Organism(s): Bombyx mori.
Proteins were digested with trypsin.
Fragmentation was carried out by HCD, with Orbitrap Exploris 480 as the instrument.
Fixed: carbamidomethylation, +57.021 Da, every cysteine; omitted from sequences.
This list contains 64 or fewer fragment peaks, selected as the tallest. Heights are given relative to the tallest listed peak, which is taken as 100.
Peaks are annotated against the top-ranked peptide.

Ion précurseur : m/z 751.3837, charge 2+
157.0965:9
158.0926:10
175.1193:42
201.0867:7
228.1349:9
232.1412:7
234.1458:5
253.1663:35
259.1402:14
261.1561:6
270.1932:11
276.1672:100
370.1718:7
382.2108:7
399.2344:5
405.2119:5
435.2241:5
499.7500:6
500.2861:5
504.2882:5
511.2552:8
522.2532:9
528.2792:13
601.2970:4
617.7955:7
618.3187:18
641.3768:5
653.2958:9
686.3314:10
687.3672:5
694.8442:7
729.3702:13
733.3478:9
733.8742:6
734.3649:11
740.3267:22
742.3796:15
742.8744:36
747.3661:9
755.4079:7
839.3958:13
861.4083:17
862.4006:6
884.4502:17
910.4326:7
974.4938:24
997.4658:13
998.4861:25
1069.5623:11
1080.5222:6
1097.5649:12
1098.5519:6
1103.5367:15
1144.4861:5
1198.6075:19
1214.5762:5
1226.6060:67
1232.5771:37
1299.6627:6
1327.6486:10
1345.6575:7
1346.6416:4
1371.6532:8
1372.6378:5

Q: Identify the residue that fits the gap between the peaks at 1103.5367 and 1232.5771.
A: Taking the difference yields 129.0404, in agreement with glutamate (E), residue mass 129.0426.

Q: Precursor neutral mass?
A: Evaluating 2 × (m/z − 1.00728) gives 1500.753 Da.

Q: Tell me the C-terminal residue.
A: R, arginine.

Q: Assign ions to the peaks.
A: 158.0926 (y1-NH3), 175.1193 (y1), 228.1349 (internal-LN), 253.1663 (b2-NH3), 259.1402 (y2-NH3), 270.1932 (b2), 276.1672 (y2), 382.2108 (b3-NH3), 399.2344 (b3), 405.2119 (y3), 499.7500 (b8^2), 500.2861 (a4), 511.2552 (b4-NH3), 528.2792 (b4), 601.2970 (y5-NH3), 618.3187 (y5), 686.3314 (y11-NH3^2), 694.8442 (y11^2), 742.3796 (precursor-H2O^2), 742.8744 (precursor-NH3^2), 747.3661 (y6), 755.4079 (b6), 861.4083 (y7), 884.4502 (b7), 974.4938 (y8), 998.4861 (b8), 1069.5623 (a9), 1097.5649 (b9), 1103.5367 (y9), 1198.6075 (a10), 1214.5762 (y10-H2O), 1226.6060 (b10), 1232.5771 (y10), 1299.6627 (a11), 1327.6486 (b11), 1371.6532 (y11-NH3)

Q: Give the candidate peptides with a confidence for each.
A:
1) IREELNENVETR: high